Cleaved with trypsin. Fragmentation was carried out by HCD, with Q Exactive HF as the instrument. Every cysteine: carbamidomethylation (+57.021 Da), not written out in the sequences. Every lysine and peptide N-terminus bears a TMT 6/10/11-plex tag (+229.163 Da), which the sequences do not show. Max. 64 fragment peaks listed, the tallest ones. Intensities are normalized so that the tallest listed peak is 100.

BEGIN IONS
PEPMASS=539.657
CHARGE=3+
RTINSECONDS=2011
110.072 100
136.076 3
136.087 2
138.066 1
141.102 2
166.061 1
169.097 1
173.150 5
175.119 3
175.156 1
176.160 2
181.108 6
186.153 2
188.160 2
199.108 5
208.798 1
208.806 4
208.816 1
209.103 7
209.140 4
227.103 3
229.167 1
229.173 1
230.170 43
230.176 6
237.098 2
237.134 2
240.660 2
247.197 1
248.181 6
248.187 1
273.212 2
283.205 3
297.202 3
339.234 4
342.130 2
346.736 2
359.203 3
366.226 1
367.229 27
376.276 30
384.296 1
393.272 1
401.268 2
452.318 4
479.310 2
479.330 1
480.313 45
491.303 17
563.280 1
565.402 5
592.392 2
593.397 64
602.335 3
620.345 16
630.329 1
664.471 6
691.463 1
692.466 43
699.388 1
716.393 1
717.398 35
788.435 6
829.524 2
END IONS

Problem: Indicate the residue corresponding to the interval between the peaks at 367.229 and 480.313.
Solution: They sit 113.084 apart, and that matches leucine or isoleucine (L/I) (residue mass 113.084).

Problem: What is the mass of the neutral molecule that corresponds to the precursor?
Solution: Multiplying (m/z − 1.00728) by 3 gives a neutral mass of 1615.949 Da.

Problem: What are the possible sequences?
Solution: HLLVHAPEDK, 99%

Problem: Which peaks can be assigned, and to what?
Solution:
immonium H 110.072
int. AP-CO 141.102
int. AP 169.097
int. HA-CO 181.108
int. PE-CO 199.108
int. HA 209.103
int. VH-CO 209.140
int. PE 227.103
cleaved tag 230.170
int. VH 237.134
b2++ 240.660
b3++ 297.202
a1 339.234
int. PED 342.130
b4++ 346.736
y4++ 359.203
b1 367.229
y1 376.276
a2 452.318
b2 480.313
y2 491.303
a3 565.402
b3 593.397
y3-H2O 602.335
y3 620.345
a4 664.471
b4 692.466
y4-H2O 699.388
y4 717.398
y5 788.435
b5 829.524

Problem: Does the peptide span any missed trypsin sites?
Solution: No.

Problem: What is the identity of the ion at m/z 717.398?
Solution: The signal at m/z 717.398 is annotated y4: the last 4 residues (PEDK), charge 1+.

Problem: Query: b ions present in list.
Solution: b1, b2, b3, b4 and b5.